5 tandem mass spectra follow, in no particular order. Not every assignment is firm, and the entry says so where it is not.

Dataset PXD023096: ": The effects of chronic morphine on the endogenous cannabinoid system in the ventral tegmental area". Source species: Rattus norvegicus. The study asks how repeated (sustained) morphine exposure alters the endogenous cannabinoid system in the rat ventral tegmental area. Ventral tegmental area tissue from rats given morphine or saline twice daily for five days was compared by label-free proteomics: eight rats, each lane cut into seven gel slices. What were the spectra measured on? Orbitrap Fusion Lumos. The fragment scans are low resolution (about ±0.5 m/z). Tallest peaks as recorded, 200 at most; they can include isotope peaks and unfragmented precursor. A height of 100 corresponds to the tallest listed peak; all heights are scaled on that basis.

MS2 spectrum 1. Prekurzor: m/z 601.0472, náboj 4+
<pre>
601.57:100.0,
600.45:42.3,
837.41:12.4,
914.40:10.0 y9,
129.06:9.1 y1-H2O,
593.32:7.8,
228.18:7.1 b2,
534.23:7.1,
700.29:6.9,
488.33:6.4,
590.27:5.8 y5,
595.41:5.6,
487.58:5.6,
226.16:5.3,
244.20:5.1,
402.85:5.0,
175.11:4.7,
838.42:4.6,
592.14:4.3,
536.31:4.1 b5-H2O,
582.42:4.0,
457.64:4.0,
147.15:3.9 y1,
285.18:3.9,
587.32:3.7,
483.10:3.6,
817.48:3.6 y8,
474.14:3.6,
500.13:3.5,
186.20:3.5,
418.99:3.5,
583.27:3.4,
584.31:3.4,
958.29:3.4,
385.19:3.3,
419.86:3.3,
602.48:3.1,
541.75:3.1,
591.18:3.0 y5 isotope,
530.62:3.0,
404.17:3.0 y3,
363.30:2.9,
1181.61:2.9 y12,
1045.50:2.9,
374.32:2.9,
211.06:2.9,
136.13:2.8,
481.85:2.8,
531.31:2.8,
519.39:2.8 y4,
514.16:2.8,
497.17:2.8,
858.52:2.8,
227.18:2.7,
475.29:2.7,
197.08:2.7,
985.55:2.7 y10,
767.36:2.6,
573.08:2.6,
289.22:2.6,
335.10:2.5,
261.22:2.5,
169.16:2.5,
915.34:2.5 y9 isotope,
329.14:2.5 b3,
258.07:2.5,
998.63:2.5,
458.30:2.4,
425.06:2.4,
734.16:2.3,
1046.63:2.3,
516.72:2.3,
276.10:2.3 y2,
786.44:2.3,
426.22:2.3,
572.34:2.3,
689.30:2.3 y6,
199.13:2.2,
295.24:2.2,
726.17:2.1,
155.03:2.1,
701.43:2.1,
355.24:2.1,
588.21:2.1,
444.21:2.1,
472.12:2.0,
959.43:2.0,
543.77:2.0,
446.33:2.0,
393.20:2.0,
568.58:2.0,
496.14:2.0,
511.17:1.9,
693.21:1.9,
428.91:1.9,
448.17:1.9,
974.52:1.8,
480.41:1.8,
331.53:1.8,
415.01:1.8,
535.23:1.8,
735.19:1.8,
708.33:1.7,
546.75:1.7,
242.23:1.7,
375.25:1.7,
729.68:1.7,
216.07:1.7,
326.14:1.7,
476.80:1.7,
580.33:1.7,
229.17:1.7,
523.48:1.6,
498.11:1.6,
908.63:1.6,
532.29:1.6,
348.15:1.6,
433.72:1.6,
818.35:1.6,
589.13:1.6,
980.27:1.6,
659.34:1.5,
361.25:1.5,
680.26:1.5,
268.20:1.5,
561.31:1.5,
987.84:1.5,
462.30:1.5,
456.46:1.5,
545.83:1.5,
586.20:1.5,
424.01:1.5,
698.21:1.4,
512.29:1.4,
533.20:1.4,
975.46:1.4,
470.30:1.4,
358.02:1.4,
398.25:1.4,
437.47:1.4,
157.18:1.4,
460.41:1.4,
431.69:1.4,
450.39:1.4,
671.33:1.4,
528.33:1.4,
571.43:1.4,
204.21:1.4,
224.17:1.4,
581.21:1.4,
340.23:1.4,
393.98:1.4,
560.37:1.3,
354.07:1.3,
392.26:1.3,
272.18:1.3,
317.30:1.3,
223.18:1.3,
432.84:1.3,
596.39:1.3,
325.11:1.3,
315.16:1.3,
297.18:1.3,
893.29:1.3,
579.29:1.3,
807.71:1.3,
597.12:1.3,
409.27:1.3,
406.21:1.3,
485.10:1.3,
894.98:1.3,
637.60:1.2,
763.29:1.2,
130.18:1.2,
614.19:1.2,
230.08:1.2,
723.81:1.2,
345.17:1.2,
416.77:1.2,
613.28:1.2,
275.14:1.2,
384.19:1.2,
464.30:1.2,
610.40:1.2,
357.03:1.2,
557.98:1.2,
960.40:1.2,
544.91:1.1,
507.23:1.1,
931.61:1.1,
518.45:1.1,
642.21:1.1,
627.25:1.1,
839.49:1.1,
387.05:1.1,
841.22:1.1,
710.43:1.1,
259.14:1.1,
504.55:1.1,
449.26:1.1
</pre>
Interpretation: VQTPQS(ph)PHQHPVAPGAVADKEK
Probability: 85%
Alternatives: VQT(ph)PQSPHQHPVAPGAVADKEK [10%]
The doubt is over which residue is modified.
Intensity explained: 11%

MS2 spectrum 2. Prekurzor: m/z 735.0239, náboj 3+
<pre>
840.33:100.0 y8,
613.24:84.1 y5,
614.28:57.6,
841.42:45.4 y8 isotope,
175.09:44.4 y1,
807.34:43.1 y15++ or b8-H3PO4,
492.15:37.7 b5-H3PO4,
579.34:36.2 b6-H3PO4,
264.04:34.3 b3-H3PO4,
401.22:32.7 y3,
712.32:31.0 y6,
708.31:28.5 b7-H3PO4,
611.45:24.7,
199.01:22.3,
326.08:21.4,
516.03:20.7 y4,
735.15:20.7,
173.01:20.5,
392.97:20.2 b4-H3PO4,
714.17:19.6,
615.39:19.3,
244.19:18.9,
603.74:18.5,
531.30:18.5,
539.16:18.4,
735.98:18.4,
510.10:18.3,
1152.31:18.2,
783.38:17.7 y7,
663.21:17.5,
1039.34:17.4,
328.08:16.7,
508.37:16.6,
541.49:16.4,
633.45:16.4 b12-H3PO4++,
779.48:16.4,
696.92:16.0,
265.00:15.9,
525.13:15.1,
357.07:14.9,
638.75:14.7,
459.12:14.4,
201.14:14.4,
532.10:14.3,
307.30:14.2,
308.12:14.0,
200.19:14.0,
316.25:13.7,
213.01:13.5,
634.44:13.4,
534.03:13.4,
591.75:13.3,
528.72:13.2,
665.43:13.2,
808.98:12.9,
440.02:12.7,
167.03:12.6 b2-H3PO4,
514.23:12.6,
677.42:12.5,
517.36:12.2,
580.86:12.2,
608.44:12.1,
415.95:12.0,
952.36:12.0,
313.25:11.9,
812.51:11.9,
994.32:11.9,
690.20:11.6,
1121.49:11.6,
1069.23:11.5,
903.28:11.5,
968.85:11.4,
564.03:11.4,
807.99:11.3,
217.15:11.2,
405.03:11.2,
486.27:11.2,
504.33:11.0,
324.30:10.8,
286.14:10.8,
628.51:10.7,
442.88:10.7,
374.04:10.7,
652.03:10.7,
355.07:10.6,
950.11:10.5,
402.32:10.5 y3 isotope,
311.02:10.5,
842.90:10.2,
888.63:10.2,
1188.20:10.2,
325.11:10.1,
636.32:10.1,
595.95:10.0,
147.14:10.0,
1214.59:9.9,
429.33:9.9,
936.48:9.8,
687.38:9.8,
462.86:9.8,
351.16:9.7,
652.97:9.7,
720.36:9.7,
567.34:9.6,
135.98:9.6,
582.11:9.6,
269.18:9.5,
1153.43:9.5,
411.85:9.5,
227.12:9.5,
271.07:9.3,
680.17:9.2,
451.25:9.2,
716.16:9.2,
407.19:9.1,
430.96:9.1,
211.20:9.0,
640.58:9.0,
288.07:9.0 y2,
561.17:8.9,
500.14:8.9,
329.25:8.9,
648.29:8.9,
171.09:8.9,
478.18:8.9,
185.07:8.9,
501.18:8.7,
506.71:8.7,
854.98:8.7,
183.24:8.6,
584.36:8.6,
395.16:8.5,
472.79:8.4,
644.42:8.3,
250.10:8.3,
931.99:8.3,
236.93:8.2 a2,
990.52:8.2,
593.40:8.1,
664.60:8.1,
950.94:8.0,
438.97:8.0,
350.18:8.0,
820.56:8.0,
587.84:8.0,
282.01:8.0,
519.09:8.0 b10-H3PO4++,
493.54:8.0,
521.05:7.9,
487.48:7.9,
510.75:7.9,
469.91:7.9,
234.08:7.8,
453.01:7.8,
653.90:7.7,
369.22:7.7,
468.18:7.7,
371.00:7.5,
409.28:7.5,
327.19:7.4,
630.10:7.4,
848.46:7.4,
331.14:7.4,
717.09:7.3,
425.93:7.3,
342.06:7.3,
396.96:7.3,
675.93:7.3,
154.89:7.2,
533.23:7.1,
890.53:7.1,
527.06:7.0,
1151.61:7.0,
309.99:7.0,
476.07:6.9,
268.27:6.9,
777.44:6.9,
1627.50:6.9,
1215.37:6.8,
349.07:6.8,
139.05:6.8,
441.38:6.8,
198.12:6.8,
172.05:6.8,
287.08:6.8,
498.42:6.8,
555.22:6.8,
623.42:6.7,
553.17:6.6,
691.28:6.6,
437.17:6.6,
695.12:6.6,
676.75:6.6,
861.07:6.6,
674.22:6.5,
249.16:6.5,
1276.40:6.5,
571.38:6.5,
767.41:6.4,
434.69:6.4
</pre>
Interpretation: S(ph)PPEVSEVETDLGAVPDLLR
Probability: 90%
Alternatives: SPPEVS(ph)EVETDLGAVPDLLR [5%]
The doubt is over which residue is modified.
Intensity explained: 25%

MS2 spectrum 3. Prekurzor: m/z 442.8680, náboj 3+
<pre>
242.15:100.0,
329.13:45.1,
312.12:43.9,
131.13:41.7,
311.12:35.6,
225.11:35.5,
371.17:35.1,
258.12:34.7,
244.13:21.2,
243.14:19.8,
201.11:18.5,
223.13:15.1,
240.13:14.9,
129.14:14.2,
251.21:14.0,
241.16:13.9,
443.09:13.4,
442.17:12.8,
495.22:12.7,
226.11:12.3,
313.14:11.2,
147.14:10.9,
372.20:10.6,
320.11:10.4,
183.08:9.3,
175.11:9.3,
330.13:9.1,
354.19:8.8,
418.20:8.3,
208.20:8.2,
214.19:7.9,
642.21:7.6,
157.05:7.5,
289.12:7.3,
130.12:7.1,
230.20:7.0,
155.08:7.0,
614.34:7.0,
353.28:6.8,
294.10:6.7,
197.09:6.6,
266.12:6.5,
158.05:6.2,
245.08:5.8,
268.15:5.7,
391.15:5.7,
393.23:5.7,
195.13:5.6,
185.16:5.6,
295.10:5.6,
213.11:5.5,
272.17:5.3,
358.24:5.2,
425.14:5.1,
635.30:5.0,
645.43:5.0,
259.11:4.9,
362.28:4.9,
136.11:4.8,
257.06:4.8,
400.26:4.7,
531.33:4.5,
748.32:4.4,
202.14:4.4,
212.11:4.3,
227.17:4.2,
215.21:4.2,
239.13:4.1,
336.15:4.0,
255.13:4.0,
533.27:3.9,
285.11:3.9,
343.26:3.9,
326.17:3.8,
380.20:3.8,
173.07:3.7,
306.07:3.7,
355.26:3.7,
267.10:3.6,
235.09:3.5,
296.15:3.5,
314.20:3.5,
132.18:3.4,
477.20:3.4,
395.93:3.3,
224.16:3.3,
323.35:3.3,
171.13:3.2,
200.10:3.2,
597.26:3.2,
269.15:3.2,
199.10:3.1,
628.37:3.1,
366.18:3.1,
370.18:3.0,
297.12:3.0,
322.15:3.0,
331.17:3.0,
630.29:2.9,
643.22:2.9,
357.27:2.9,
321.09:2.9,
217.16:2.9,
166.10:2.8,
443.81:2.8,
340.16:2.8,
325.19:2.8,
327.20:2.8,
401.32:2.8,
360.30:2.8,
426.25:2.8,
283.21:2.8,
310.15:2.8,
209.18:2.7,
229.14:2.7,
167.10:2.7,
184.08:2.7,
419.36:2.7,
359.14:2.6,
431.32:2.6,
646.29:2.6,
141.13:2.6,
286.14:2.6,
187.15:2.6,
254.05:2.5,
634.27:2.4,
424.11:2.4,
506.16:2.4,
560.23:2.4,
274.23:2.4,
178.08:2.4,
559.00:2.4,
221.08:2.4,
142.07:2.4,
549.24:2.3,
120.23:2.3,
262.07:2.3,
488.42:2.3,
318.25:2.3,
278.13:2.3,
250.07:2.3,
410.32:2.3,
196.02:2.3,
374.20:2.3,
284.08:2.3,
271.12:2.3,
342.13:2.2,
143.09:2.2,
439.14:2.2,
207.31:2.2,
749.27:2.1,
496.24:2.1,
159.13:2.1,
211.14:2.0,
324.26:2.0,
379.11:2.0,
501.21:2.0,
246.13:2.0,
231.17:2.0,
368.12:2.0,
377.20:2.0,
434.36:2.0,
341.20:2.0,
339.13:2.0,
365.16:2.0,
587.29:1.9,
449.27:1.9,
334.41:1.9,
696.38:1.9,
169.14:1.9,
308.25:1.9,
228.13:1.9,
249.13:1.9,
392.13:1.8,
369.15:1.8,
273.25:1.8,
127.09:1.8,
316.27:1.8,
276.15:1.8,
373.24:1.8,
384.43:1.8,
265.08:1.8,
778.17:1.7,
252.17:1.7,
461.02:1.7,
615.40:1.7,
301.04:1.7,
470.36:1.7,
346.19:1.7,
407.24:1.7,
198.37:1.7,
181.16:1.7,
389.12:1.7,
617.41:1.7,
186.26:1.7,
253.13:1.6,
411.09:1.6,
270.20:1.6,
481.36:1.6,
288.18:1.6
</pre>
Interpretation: not identified

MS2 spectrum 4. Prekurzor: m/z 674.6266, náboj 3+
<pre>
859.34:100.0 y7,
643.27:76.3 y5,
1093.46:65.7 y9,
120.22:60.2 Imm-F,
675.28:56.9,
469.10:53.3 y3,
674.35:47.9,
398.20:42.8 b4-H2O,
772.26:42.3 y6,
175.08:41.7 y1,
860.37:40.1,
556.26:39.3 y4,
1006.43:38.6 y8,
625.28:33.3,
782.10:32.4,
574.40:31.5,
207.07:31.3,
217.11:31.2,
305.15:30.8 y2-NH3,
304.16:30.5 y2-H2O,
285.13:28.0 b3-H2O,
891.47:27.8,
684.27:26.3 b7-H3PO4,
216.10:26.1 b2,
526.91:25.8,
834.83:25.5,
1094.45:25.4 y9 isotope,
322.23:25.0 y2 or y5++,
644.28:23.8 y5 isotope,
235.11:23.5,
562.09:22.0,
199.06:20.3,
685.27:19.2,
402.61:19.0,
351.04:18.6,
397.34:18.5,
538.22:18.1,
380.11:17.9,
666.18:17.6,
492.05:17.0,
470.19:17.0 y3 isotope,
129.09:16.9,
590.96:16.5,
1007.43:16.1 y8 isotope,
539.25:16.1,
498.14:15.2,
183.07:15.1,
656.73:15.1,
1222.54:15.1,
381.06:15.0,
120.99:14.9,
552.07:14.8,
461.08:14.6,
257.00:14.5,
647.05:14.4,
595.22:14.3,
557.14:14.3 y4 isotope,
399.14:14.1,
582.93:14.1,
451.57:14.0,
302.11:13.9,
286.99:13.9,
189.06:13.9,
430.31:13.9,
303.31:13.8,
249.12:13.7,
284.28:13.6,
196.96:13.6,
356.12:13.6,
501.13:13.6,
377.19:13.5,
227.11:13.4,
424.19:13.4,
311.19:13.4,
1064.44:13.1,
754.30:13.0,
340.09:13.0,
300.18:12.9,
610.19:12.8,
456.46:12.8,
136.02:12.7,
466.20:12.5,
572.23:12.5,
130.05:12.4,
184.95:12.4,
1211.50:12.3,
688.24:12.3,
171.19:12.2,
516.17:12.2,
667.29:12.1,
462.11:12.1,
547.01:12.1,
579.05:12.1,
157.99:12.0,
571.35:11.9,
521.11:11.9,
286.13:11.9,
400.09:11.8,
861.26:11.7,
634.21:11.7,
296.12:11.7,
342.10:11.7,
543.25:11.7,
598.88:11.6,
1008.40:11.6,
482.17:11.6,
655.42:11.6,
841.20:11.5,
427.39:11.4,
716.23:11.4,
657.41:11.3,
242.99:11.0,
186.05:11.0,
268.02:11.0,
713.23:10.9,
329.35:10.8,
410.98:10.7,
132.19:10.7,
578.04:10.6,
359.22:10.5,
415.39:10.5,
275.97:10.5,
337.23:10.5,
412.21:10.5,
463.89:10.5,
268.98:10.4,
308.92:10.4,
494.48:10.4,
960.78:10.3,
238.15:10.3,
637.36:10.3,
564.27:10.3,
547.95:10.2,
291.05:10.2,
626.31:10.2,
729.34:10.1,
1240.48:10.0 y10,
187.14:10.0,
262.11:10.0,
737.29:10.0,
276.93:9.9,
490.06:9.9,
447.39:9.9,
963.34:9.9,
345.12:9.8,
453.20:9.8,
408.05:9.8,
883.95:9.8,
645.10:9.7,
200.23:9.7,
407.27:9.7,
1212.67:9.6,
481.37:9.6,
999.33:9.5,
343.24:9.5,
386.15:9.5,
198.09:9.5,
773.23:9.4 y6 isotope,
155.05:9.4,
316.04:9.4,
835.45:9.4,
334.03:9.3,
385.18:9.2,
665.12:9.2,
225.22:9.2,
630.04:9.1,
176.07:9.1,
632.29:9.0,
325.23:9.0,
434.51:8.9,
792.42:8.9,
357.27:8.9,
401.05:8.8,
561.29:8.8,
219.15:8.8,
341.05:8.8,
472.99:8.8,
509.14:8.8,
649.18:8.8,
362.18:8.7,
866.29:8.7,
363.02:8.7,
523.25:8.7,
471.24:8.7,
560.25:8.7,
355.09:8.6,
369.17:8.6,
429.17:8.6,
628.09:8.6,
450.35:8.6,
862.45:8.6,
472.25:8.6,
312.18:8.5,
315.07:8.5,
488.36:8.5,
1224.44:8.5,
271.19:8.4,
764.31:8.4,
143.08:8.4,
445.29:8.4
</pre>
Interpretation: SQSLT(ph)NAFSFSESSFFR
Probability: 75%
Alternatives: SQS(ph)LTNAFSFSESSFFR [15%]; SQSLTNAFS(ph)FSESSFFR [5%]
The doubt is over which residue is modified.

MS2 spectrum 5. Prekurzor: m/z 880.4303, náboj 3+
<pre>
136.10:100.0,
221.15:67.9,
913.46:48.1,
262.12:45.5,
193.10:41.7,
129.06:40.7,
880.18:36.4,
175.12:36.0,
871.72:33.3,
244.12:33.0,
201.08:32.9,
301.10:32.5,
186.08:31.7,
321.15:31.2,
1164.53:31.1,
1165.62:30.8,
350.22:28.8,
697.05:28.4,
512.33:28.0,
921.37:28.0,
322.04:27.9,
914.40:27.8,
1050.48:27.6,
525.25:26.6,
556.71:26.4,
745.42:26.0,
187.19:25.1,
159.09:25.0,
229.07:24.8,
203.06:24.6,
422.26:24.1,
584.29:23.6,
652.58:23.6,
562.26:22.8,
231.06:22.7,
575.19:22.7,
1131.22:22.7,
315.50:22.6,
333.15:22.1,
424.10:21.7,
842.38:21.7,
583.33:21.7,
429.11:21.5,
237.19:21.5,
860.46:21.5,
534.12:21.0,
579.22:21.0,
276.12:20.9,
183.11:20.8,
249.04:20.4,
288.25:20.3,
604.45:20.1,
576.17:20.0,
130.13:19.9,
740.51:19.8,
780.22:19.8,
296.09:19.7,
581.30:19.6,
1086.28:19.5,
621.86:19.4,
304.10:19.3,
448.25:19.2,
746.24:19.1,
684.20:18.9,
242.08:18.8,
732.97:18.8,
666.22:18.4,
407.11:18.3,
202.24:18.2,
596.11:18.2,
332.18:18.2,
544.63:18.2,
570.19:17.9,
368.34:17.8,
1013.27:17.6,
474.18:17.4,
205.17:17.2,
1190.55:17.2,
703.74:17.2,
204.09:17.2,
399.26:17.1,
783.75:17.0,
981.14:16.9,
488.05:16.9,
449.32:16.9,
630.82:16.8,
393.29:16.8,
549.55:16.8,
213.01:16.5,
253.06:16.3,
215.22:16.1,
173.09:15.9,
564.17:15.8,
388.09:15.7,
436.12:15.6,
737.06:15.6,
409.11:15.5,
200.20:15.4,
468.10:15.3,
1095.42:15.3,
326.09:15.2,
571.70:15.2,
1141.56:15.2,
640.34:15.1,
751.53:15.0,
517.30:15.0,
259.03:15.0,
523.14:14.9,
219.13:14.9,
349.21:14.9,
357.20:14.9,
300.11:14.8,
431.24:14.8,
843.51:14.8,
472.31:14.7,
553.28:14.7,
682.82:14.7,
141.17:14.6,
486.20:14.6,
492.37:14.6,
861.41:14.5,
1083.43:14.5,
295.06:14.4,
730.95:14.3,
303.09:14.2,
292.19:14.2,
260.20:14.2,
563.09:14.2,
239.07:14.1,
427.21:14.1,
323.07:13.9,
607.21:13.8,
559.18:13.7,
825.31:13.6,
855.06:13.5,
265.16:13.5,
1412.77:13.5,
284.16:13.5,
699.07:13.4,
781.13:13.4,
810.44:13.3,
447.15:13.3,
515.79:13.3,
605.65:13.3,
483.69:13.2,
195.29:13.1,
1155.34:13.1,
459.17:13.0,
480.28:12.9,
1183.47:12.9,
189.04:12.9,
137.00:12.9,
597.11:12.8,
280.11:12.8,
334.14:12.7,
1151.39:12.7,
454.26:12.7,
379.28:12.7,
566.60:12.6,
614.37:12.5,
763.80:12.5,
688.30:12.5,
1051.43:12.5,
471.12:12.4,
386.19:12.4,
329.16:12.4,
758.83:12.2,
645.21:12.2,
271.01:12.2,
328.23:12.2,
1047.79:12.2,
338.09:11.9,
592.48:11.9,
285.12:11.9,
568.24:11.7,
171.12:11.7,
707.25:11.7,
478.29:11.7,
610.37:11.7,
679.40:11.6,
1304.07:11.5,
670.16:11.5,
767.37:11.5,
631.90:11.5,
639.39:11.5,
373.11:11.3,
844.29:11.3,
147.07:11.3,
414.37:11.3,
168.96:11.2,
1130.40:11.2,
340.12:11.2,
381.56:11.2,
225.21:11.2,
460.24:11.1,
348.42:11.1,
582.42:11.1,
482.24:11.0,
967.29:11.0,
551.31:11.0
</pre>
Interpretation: no confident match